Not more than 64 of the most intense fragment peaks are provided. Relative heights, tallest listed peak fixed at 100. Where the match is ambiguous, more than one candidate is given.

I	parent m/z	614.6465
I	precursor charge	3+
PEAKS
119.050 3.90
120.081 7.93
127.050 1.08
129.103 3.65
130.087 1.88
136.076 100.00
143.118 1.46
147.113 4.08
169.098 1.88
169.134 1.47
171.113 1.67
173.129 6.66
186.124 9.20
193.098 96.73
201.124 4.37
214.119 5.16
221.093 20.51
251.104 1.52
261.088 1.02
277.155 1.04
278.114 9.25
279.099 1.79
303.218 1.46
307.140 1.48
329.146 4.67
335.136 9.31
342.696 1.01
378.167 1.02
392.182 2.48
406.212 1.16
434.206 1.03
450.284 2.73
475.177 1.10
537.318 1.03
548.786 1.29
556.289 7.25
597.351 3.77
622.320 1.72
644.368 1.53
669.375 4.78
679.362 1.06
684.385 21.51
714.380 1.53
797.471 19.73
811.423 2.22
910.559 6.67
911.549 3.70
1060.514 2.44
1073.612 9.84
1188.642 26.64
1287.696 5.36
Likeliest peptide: GYGYNVDYLLSFFRK (confidence 99%)
Mods: none
Chemical formula: C89H124N20O23
Calculated monoisotopic mass: 1840.9148 Da
Precursor error: +1.5 ppm
Explained intensity: 91%
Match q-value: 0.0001
From protein: Redox-sensing transcriptional repressor Rex (rex, O05521)
Residues: 64-78
Taxon: Bacillus subtilis
Order taken from the database: G1-Y2, Y4-N5
What each peak is: 120.081 imm F, 129.103 y1-H2O, 130.087 y1-NH3, 136.076 imm Y, 147.113 y1, 173.129 int LS-CO, 186.124 int NV-CO, 193.098 a2, 201.124 int LS, 214.119 int NV, 221.093 b2, 251.104 int DY-CO, 277.155 int YL, 278.114 b3, 279.099 int DY, 303.218 y2, 329.146 int NVD, 335.136 int GYN, 342.696 y5²⁺, 378.167 int VDY, 392.182 int DYL, 434.206 int GYNV, 450.284 y3, 537.318 y8²⁺, 597.351 y4, 644.368 y10²⁺, 684.385 y5, 797.471 y6, 811.423 y13²⁺, 910.559 y7, 1073.612 y8, 1188.642 y9, 1287.696 y10

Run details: The sample was taken from Bacillus subtilis subsp. subtilis str. 168. The sample: strain: 168. The proteins had been digested by trypsin. What were the spectra measured on? Q Exactive.